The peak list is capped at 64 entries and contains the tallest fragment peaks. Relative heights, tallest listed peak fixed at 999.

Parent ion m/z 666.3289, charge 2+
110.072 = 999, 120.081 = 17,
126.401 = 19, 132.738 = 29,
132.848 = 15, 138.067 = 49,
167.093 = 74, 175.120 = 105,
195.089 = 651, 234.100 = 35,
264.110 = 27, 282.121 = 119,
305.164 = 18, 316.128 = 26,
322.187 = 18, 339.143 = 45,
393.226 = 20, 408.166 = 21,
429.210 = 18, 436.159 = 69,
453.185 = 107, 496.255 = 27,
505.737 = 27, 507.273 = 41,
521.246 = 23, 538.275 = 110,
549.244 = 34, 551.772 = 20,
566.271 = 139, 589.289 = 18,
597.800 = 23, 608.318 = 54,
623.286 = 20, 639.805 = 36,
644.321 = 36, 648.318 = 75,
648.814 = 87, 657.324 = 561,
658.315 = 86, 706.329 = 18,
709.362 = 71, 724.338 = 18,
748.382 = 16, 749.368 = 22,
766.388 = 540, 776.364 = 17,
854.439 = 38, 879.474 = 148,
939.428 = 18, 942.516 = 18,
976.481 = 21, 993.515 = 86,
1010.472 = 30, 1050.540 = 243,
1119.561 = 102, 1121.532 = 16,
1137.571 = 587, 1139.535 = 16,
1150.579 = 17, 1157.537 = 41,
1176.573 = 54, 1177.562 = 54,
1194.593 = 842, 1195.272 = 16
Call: HGSGNIGTTNAFR
Confidence: secure, 99%
Molecular formula: C55H86N20O19; Precursor mass error: +4.1 ppm; Intensity explained: 90%; Bond coverage: 12 of 12; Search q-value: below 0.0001; Protein: Glycerol-3-phosphate acyltransferase (plsY, A0A8S0XY17); Neutral mass: 1330.643 Da
Assignments: [(110.072, "immonium H"), (120.081, "immonium F"), (167.093, "a2"), (175.120, "y1"), (195.089, "b2"), (264.110, "b3-H2O"), (282.121, "b3"), (305.164, "y2-NH3"), (316.128, "internal GSGN"), (322.187, "y2"), (339.143, "b4"), (393.226, "y3"), (436.159, "b5-NH3"), (453.185, "b5"), (505.737, "b11(2+)"), (507.273, "y4"), (538.275, "a6"), (549.244, "b6-NH3"), (566.271, "b6"), (589.289, "y12-NH3(2+)"), (597.800, "y12(2+)"), (608.318, "y5"), (623.286, "b7"), (657.324, "parent-H2O(2+)"), (706.329, "b8-H2O"), (709.362, "y6"), (724.338, "b8"), (748.382, "y7-H2O"), (749.368, "y7-NH3"), (766.388, "y7"), (879.474, "y8"), (939.428, "b10"), (976.481, "y9-NH3"), (993.515, "y9"), (1010.472, "b11"), (1050.540, "y10"), (1119.561, "y11-H2O"), (1137.571, "y11"), (1139.535, "b12-H2O"), (1157.537, "b12"), (1176.573, "y12-H2O"), (1177.562, "y12-NH3"), (1194.593, "y12")]

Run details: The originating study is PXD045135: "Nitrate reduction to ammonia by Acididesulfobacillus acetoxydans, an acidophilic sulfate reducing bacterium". The sample was prepared from Acididesulfobacillus acetoxydans. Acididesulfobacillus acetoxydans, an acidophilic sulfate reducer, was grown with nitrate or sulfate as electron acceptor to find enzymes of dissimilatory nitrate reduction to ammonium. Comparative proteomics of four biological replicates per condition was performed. Experimental condition: strain: DSM 29876; material: cells; medium: anoxic basal medium with glycerol and yeast extract; time: mid-exponential phase; treatment: nitrate as electron acceptor (20 mM nitrate). Peptides were produced with trypsin as the protease. Spectra were acquired by HCD fragmentation; the instrument was Orbitrap Exploris 480.